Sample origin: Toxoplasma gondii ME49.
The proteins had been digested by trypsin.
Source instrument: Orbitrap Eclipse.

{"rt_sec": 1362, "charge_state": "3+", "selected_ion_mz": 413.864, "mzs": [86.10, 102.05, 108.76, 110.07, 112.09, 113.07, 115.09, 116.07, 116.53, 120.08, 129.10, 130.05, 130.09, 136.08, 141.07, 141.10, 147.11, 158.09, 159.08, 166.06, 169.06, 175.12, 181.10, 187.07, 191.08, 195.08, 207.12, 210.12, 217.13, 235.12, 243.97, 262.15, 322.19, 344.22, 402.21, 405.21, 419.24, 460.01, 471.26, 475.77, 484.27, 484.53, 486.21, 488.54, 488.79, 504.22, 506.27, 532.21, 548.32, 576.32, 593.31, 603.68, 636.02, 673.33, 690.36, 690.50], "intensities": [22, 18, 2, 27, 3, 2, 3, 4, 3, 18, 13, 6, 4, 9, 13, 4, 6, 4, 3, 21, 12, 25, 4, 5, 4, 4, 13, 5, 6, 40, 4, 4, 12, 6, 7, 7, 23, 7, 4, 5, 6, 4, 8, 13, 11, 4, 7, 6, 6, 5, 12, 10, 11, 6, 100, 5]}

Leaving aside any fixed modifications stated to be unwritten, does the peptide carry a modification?
None.

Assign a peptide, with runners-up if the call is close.
1. EGEPHPSSPFR | 99%

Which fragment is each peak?
175.12 [y1] | 322.19 [y2] | 419.24 [y3] | 210.12 [y3²⁺] | 506.27 [y4] | 593.31 [y5] | 690.36 [y6] | 187.07 [b2] | 158.09 [y1-NH3] | 402.21 [y3-NH3] | 673.33 [y6-NH3] | 405.21 [y7-H2O²⁺] | 169.06 [b2-H2O] | 532.21 [b5-H2O] | 102.05 [a1] | 159.08 [a2] | 207.12 [internal PH-CO] | 235.12 [internal PH] | 110.07 [H immonium] | 112.09 [R-NH3 immonium] | 120.08 [F immonium]

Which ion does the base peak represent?
mz=690.36; ion=y6; description=the last 6 residues (PSSPFR), charge 1+

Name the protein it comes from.
RNA recognition motif-containing protein (TGME49_304760, S8GDK9), residues 821 to 831.